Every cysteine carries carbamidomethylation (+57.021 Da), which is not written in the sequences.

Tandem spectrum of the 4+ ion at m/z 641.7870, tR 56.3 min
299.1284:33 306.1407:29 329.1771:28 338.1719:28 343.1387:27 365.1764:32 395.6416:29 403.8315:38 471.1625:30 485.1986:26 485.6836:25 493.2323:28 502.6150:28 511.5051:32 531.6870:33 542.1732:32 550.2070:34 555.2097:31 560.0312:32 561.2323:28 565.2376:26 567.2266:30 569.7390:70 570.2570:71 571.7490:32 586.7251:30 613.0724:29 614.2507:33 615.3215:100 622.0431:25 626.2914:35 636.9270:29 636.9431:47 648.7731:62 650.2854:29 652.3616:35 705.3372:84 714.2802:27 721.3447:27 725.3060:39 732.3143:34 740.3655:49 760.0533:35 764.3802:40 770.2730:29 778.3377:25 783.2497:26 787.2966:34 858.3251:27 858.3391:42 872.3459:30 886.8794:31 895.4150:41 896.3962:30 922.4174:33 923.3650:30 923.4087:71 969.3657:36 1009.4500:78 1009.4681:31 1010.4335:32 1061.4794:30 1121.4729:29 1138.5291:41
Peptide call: QTMSHDSQAVASALQSCFSHLMK
Certainty: 90%
Chemical formula: C106H170N32O36S3 | Precursor error: -16.7 ppm | Matched intensity: 27% | Bonds covered: 6 of 22 | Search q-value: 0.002 | Residues the ladder does not order: Q1-S7, Q8-V10, A11-Q15, C17-F18, S19-H20, L21-K23
Peak annotations: internal LQS 329.1771, b3-H2O 343.1387, internal MSHD 471.1625, b5-H2O 567.2266, b11-H2O++ 569.7390, y5 615.3215, b13-H2O++ 648.7731, b20+++ 725.3060, y13++ 740.3655, b7-NH3 770.2730, b7 787.2966, y7 922.4174, b9-NH3 969.3657, y8 1009.4681, b19-NH3++ 1010.4335

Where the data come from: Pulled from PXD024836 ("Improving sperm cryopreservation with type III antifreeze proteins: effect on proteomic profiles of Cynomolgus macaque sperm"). The sample: organism: Macaca fascicularis; material: sperm. Proteins were proteolysed with trypsin. Note that the instrument was timsTOF Pro.